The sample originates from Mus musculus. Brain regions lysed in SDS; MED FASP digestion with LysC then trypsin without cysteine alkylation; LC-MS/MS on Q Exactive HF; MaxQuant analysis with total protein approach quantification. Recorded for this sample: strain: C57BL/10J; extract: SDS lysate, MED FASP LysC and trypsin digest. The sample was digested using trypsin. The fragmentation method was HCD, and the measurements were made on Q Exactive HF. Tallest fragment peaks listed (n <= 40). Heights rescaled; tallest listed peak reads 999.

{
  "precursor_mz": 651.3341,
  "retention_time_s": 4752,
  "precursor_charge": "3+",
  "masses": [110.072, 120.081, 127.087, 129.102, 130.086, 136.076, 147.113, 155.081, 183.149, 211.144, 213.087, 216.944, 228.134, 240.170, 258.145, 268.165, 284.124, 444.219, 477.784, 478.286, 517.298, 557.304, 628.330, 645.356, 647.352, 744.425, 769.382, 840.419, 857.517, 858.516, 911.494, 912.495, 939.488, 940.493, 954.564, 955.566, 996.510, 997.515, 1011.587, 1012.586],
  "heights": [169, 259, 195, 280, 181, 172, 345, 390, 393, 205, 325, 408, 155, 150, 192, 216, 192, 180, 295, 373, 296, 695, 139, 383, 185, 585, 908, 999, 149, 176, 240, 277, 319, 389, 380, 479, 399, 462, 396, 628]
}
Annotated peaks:
147.11 y1
129.10 y1-H2O
120.08 immonium F
258.15 y2-NH3
647.35 y5
130.09 y1-NH3
First choice: PTEFIGGVSSTTQSWVQK
Certainty: possible, 60%
Other contenders: none of these (possible, 40%)
Measured neutral mass: 1950.980 Da